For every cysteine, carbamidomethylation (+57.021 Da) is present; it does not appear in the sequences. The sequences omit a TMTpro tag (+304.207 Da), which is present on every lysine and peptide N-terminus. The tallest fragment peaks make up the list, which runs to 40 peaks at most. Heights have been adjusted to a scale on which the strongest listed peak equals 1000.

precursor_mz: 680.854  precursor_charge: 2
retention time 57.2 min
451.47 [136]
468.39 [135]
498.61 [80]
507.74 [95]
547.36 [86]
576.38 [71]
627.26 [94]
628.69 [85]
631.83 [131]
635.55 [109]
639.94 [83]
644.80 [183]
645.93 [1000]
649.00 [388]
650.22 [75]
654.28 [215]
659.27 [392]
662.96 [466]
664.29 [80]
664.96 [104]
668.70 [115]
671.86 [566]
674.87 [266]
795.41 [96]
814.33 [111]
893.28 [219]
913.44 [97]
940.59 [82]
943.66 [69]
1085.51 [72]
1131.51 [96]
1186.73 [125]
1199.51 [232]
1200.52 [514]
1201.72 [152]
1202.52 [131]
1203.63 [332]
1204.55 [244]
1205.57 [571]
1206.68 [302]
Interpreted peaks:
* 547.36 = y(5)
* 893.28 = y(7) +WC
* 468.39 = b(1) +Y
* 654.28 = b(2) +W
* 814.33 = b(3) +C
* 913.44 = b(4) +V
* 1085.51 = b(6) +TA
* 1186.73 = b(7) +T
* 671.86 = parent-H2O++
Candidate: YWCVTATR, probability 90%
Calculated monoisotopic mass: 1359.6930 Da
Share of listed intensity explained: 19%
Cleavages seen: 6 of 7
Protein: E3 SUMO-protein ligase ZBED1 (ZBED1, O96006)
Position in protein: 608-615
Observed mass: 1359.693 Da
Order not fixed by the main ion series: T5-A6

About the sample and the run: Sample: Homo sapiens. The study maps ERK-dependent protein and phosphosite changes in KRAS mutant pancreatic cancer cell lines treated with the selective ERK1/2 inhibitor SCH772984 or DMSO for 1 and 24 h. Each cell line forms one TMTpro 16-plex set (quadruplicates per condition and time), fractionated by high-pH reversed phase and analysed for global proteome and Fe-NTA/TiO2-enriched phosphoproteome. Sample details: material: cultured cells; health: pancreatic ductal adenocarcinoma (KRAS mutant); extract: total peptides (global proteome); multiplexed conditions: SCH772984 1 uM vs vehicle (DMSO), 1 h and 24 h; fraction: 15. Proteolytic enzyme: trypsin. Tandem mass spectra were obtained on Orbitrap Fusion Lumos by means of CID fragmentation. Low-resolution MS/MS; allow 0.5 m/z on fragment masses.